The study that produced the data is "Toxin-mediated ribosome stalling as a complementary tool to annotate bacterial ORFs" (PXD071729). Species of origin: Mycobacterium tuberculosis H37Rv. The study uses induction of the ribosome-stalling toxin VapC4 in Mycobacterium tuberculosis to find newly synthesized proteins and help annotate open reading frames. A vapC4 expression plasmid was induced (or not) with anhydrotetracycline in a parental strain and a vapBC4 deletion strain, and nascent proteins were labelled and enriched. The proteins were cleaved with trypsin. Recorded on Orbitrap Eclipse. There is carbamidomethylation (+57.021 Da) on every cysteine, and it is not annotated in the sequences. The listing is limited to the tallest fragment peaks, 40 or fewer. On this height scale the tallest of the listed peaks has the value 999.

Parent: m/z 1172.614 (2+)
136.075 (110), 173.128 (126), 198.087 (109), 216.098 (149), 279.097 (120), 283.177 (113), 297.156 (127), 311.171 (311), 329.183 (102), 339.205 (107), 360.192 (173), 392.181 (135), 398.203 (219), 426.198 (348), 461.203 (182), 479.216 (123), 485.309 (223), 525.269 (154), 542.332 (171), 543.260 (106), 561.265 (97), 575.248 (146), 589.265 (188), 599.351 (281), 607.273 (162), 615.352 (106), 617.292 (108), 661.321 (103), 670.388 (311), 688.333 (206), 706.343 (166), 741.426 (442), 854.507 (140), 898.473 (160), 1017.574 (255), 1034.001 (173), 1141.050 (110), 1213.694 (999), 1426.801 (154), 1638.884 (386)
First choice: GASIYDVPDGGVPVYIAAGGPAVAK, 99%
Modified residues: none
Elemental formula: C107H166N26O33
Monoisotopic mass: 2343.2111 Da
Matched intensity: 76%
Bonds covered: 13 of 24
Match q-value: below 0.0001
Protein match: F420-dependent glucose-6-phosphate dehydrogenase (fgd1, P9WNE1)
Position in protein: 159-183
Neutral mass: 2343.213 Da
Matched peaks: y13+ (1213.694) | y9+ (741.426) | y18+ (1638.884) | int. PDGGV (426.198) | y8+ (670.388) | b4-H2O+ (311.171) | y7+ (599.351) | y11+ (1017.574) | y5+ (485.309) | b7-H2O+ (688.333) | b6-H2O+ (589.265) | int. PVY (360.192) | y6+ (542.332) | b7+ (706.343) | b6+ (607.273) | y16+ (1426.801) | b3+ (216.098) | y10+ (854.507) | int. IYD (392.181) | int. SIYD (479.216) | int. YD (279.097) | imm. Y (136.075) | b3-H2O+ (198.087) | int. PAVA (339.205) | int. PVYIAA (615.352) | b4+ (329.183)